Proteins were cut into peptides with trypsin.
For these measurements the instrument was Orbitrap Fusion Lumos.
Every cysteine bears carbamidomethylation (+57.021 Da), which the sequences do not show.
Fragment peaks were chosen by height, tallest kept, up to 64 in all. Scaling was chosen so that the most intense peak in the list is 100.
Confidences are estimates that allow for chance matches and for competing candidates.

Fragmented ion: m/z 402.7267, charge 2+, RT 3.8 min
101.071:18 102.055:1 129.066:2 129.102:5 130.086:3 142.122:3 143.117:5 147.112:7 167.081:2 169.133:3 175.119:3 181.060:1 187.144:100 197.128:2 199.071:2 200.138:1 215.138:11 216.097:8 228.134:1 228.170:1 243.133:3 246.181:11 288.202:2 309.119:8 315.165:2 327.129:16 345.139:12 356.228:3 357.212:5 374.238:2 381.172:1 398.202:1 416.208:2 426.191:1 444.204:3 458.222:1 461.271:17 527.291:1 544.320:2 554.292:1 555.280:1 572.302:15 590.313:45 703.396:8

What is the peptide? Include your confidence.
{"TLESQVK": "99%"}

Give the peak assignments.
ion	m/z
y_1	147.112
y_2	246.181
y_3	374.238
y_4	461.271
y_5	590.313
y_6	703.396
b_2	215.138
y_1-H2O	129.102
y_1-NH3	130.086
y_2-H2O	228.170
y_3-H2O	356.228
y_3-NH3	357.212
y_5-H2O	572.302
b_2-H2O	197.128
a_2	187.144
internal-QV-CO	200.138
internal-SQ	216.097
internal-QV	228.134
internal-LE	243.133
internal-SQV	315.165
internal-ESQ-H2O	327.129
internal-ESQ	345.139
internal-ESQV	444.204
internal-LESQ	458.222
immonium Q	101.071
immonium E	102.055

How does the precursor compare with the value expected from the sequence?
Theory gives m/z 402.7267; the error is then 0.0 ppm.

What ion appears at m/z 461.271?
You are looking at y_4 at m/z 461.271, which corresponds to the last 4 residues (SQVK), charge 1+.

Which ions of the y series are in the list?
y1, y2, y3, y4, y5 and y6.

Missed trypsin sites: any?
Missed cleavages: none.